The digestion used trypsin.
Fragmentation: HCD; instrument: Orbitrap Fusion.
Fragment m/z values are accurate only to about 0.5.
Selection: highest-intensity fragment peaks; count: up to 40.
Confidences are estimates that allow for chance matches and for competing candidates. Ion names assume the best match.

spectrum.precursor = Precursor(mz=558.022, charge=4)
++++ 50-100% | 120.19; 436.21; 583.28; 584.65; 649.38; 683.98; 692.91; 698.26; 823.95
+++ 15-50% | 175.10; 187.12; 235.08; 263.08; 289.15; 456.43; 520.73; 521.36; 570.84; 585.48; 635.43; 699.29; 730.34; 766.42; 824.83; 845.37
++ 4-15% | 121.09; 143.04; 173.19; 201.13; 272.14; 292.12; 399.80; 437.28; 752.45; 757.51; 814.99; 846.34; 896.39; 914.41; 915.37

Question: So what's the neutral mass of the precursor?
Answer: The calculation (m/z − 1.00728) × 4 returns 2228.059 Da.

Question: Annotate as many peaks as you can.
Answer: 175.10 y1, 289.15 y2, 436.21 y3, 583.28 y4, 292.12 y4++, 698.26 y5, 845.37 y6, 143.04 b3++, 399.80 b7++, 456.43 b8++, 520.73 b9++, 584.65 b10++, 649.38 b11++, 692.91 b12++, 766.42 b13++, 823.95 b14++, 272.14 y2-NH3, 914.41 y7-H2O, 915.37 y7-NH3, 683.98 b12-H2O++, 757.51 b13-H2O++, 814.99 b14-H2O++, 120.19 immonium F, 437.28 y3 isotope, 699.29 y5 isotope, 846.34 y6 isotope

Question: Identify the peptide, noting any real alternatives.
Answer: ARGELDRIEQESFDFFNR
Chance of being right: 99%